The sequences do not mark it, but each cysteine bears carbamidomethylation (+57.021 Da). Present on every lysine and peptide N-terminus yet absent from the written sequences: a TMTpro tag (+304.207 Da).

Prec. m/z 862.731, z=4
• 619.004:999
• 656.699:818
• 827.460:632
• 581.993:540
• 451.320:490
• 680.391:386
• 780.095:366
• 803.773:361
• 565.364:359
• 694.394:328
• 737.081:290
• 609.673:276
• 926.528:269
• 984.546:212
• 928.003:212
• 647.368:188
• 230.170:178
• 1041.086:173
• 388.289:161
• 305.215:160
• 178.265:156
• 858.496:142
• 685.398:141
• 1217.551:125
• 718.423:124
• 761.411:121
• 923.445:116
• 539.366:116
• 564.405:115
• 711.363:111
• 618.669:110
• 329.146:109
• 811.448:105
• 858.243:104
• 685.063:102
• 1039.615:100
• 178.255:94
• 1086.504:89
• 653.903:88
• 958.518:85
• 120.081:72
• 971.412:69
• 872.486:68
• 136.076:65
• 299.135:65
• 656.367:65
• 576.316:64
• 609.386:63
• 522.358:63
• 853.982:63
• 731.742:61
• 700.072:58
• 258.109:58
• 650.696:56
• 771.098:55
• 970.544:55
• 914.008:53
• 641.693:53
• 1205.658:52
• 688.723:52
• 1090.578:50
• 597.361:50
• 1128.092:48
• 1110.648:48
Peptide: NNIDKLEGD[Dehydrated]HQLIQEALVFDNK 80% / anything else 20%
Neutral mass: 3446.895 Da
Fragment assignments:
451.320 → y1
565.364 → y2
680.391 → y3
827.460 → y4
926.528 → y5
1039.615 → y6
1110.648 → y7
761.411 → b4
597.361 → b5++
653.903 → b6++
718.423 → b7++
576.316 → b10+++
928.003 → b11++
619.004 → b11+++
984.546 → b12++
656.699 → b12+++
1041.086 → b13++
694.394 → b13+++
737.081 → b14+++
780.095 → b15+++
803.773 → b16+++
258.109 → internal QE
329.146 → internal QEA
120.081 → imm F
305.215 → intact tag

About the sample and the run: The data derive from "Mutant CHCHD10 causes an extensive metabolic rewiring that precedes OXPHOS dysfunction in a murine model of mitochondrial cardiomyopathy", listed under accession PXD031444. Taxon: Mus musculus. Experimental condition: material: heart. The protein sample was treated with trypsin for digestion. Tandem mass spectra were obtained on Orbitrap Fusion Lumos by means of HCD fragmentation.